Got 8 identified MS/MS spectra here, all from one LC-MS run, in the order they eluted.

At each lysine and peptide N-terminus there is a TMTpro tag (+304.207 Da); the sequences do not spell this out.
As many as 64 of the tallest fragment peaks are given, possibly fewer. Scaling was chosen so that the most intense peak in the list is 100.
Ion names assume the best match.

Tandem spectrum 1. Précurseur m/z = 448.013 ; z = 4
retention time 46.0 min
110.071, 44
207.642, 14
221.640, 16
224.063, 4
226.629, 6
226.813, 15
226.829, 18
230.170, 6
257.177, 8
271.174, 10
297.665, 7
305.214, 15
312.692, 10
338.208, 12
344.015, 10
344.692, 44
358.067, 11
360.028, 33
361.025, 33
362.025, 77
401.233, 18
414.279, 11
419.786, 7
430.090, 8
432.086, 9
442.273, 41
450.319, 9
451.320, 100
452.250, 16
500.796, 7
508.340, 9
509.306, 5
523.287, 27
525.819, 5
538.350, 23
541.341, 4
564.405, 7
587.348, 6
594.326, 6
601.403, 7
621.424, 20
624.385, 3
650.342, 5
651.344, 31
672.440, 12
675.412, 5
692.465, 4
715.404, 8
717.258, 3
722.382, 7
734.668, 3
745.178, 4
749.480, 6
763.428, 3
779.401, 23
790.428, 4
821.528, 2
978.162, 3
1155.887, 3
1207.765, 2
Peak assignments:
  451.320 y1 +K
  538.350 y2 +S
  675.412 y3 +H
  338.208 y3++
  442.273 b1 +H
  221.640 b1++
  541.341 b2 +V
  271.174 b2++
  344.692 b3++ +M[Oxidation]
  401.233 b4++ +L
  414.279 a1
  110.071 imm(H)
  305.214 cleaved tag
Candidate: HVM[Oxidation]LVVDHSK
Est. probability: 99%
Share of listed intensity explained: 40%
Apparently also in the isolation window: M[Oxidation]AAGAGIK, charge 3, m/z 448.27; its peaks: b2 523.287, y2 564.405, b3 594.326, y3 621.424, b4 651.344, y4 692.465, b5 722.382, y5 749.480, b6 779.401

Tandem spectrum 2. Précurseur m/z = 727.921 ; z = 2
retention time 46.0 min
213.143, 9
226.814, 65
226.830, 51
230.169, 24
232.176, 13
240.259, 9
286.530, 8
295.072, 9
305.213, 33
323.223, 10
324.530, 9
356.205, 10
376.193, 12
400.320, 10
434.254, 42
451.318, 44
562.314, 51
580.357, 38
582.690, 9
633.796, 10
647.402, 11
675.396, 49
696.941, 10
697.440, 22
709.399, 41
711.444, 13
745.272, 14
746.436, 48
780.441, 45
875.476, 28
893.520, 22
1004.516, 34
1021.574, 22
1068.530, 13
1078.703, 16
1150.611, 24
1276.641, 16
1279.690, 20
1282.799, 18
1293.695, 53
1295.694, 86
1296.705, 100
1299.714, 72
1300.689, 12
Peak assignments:
  451.318 y1 +K
  580.357 y2 +E
  709.399 y3 +E
  780.441 y4 +A
  893.520 y5 +L
  1021.574 y6 +Q
  434.254 b1 +E
  562.314 b2 +Q
  675.396 b3 +L
  746.436 b4 +A
  875.476 b5 +E
  1004.516 b6 +E
  647.402 a3
  305.213 cleaved tag
Candidate: EQLAEEK
Est. probability: 99%
Share of listed intensity explained: 41%

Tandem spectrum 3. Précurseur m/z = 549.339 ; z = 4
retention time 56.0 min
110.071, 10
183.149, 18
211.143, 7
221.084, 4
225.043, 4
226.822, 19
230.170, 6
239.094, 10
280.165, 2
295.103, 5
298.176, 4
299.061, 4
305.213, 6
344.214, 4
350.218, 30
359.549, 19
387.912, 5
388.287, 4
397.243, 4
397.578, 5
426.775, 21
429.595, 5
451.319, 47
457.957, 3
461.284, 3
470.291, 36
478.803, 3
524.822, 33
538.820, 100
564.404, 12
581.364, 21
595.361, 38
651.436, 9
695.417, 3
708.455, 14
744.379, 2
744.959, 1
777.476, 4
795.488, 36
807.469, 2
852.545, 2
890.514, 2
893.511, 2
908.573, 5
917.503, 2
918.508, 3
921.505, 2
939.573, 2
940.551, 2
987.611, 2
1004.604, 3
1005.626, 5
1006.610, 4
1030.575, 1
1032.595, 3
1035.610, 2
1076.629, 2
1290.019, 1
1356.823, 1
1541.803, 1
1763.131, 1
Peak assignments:
  451.319 y1 +K
  564.404 y2 +I
  651.436 y3 +S
  708.455 y4 +G
  795.488 y5 +S
  908.573 y6 +I
  1005.626 y7 +P
  852.545 b2 +KD
  426.775 b2++
  939.573 b3 +S
  470.291 b3++
  1076.629 b4 +H
  538.820 b4++
  359.549 b4+++
  595.361 b5++ +L
  397.243 b5+++
  429.595 b6+++ +P
  777.476 y5-H2O
  987.611 y7-H2O
  461.284 b3-H2O++
  183.149 int. LP-CO
  211.143 int. LP
  280.165 int. PIS-H2O
  298.176 int. PIS
  110.071 imm(H)
  305.213 cleaved tag
  397.578 b5+++ isotope
Candidate: KDSHLPISGSIK
Est. probability: 99%
Share of listed intensity explained: 68%

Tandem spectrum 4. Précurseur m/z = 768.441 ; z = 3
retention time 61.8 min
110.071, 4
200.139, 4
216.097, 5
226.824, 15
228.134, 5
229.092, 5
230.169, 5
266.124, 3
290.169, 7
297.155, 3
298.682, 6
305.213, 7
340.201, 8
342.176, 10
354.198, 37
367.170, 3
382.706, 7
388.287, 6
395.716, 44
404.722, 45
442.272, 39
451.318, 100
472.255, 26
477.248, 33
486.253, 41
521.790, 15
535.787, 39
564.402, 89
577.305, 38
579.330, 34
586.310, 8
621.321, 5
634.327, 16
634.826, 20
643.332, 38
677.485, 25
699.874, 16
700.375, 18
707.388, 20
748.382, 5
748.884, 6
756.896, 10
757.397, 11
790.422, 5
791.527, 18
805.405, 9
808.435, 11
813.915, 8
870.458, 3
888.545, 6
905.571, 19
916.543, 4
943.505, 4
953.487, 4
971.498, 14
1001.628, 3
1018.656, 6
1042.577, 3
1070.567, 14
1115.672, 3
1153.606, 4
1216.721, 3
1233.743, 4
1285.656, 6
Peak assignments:
  451.318 y1 +K
  564.402 y2 +I
  677.485 y3 +L
  791.527 y4 +N
  905.571 y5 +N
  1018.656 y6 +L
  1233.743 y8 +TN
  442.272 b1 +H
  579.330 b2 +H
  290.169 b2++
  707.388 b3 +Q
  354.198 b3++
  808.435 b4 +T
  404.722 b4++
  971.498 b5 +Y
  486.253 b5++
  1070.567 b6 +V
  535.787 b6++
  586.310 b7++ +T
  1285.656 b8 +N
  643.332 b8++
  699.874 b9++ +L
  756.896 b10++ +N
  813.915 b11++ +N
  870.458 b12++ +L
  888.545 y5-NH3
  1001.628 y6-NH3
  1115.672 y7-NH3
  1216.721 y8-NH3
  790.422 b4-H2O
  395.716 b4-H2O++
  953.487 b5-H2O
  477.248 b5-H2O++
  1153.606 b7-H2O
  577.305 b7-H2O++
  634.327 b8-H2O++
  748.382 b10-NH3++
  805.405 b11-NH3++
  943.505 a5
  1042.577 a6
  200.139 int. NL-CO
  216.097 int. TN
  228.134 int. NL
  229.092 int. NN
  266.124 int. HQ
  342.176 int. NLN
  367.170 int. HQT
  110.071 imm(H)
  305.213 cleaved tag
  634.826 b8-H2O++ isotope
  700.375 b9++ isotope
  748.884 b10-NH3++ isotope
  757.397 b10++ isotope
Candidate: HHQTYVTNLNNLIK
Est. probability: 99%
Share of listed intensity explained: 90%

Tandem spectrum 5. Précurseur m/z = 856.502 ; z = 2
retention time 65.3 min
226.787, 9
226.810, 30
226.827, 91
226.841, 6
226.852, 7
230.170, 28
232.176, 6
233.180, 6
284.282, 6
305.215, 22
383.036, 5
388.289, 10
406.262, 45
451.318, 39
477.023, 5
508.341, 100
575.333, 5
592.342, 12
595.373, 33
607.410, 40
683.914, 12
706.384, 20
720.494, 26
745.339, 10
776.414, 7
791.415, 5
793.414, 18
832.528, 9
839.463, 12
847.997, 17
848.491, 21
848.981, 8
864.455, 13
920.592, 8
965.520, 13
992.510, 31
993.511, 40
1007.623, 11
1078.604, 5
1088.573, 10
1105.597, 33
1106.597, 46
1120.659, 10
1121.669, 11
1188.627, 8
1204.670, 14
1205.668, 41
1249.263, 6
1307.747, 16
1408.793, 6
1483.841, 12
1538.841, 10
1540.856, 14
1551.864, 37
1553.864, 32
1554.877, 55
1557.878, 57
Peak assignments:
  451.318 y1 +K
  508.341 y2 +G
  607.410 y3 +V
  720.494 y4 +L
  1120.659 y8
  406.262 b1 +T
  592.342 b2 +W
  706.384 b3 +N
  793.414 b4 +S
  864.455 b5 +A
  992.510 b6 +Q
  1105.597 b7 +L
  1204.670 b8 +V
  1088.573 b7-NH3
  847.997 p-NH3++
  305.215 cleaved tag
  848.491 p-NH3++ isotope
  1121.669 y8 isotope
Candidate: TWNSAQLVGK
Est. probability: 99%
Share of listed intensity explained: 40%

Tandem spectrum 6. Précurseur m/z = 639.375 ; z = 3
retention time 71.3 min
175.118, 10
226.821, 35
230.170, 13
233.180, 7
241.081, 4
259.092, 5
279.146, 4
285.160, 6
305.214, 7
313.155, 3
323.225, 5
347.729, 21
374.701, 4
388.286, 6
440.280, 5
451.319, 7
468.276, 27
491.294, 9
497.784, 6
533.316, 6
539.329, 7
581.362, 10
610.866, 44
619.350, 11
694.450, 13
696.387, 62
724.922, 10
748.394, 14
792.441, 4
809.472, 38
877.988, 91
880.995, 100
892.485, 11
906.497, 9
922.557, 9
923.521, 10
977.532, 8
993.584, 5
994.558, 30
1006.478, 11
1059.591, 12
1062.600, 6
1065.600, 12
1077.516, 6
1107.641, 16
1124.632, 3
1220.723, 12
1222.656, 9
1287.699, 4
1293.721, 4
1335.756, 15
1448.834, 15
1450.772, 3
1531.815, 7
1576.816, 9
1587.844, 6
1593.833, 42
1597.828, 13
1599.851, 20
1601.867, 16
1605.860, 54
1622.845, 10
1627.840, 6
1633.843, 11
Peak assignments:
  175.118 y1 +R
  694.450 y3 +KS
  347.729 y3++
  923.521 y5 +ND
  994.558 y6 +A
  497.784 y6++
  1220.723 y8 +LI
  610.866 y8++
  1335.756 y9 +D
  1448.834 y10 +L
  724.922 y10++
  468.276 b1 +Y
  581.362 b2 +L
  696.387 b3 +D
  809.472 b4 +L
  922.557 b5 +I
  993.584 b6 +A
  1107.641 b7 +N
  1222.656 b8 +D
  906.497 y5-NH3
  977.532 y6-NH3
  440.280 a1
  305.214 cleaved tag
Candidate: YLDLIANDKSR
Est. probability: 99%
Share of listed intensity explained: 39%

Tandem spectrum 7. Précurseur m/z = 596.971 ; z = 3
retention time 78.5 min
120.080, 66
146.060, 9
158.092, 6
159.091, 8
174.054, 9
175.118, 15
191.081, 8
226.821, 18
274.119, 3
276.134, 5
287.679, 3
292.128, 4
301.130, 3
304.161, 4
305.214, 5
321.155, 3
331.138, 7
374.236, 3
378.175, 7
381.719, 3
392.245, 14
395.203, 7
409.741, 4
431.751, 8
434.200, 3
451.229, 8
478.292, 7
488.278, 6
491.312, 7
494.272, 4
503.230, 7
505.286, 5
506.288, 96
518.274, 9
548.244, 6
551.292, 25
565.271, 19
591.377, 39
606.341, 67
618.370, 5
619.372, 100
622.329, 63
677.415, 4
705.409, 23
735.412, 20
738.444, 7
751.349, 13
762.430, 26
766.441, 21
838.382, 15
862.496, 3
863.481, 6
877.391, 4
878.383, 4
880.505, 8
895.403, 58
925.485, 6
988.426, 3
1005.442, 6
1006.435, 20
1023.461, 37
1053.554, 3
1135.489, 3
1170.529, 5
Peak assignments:
  175.118 y1 +R
  304.161 y2 +E
  451.229 y3 +F
  565.271 y4 +N
  751.349 y5 +W
  838.382 y6 +S
  895.403 y7 +G
  1023.461 y8 +Q
  1170.529 y9 +F
  392.245 b1 +S
  506.288 b2 +N
  619.372 b3 +L
  766.441 b4 +F
  158.092 y1-NH3
  434.200 y3-NH3
  548.244 y4-NH3
  877.391 y7-H2O
  878.383 y7-NH3
  1005.442 y8-H2O
  1006.435 y8-NH3
  503.230 y8-H2O++
  488.278 b2-H2O
  478.292 a2
  591.377 a3
  738.444 a4
  274.119 int. SW
  276.134 int. FQ
  301.130 int. WN
  331.138 int. GSW
  120.080 imm(F)
  159.091 imm(W)
  305.214 cleaved tag
Candidate: SNLFQGSWNFER
Est. probability: 99%
Share of listed intensity explained: 62%

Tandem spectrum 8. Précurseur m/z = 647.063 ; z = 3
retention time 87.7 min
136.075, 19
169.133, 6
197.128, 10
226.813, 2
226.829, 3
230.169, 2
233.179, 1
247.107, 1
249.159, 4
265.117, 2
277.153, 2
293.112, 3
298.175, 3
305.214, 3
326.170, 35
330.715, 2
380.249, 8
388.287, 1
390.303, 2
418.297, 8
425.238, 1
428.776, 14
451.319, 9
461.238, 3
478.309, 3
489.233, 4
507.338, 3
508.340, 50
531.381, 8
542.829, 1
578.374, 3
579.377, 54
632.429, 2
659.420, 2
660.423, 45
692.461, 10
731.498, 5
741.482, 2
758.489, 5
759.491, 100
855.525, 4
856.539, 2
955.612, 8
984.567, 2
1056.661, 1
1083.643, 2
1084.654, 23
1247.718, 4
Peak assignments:
  451.319 y1 +K
  508.340 y2 +G
  579.377 y3 +A
  692.461 y4 +I
  855.525 y5 +Y
  984.567 y6 +E
  1083.643 y7 +V
  418.297 b1 +L
  531.381 b2 +I
  660.423 b3 +E
  759.491 b4 +V
  856.539 b5 +P
  955.612 b6 +V
  1084.654 b7 +E
  1247.718 b8 +Y
  741.482 b4-H2O
  390.303 a1
  632.429 a3
  731.498 a4
  1056.661 a7
  169.133 int. VP-CO
  197.128 int. VP
  249.159 int. YI-CO
  265.117 int. EY-CO
  277.153 int. YI
  293.112 int. EY
  326.170 int. EVP
  425.238 int. EVPV
  489.233 int. PVEY
  136.075 imm(Y)
  305.214 cleaved tag
Candidate: LIEVPVEYIAGK
Est. probability: 99%
Share of listed intensity explained: 88%

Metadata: The protease used was trypsin. The instrument used was Orbitrap Fusion Lumos.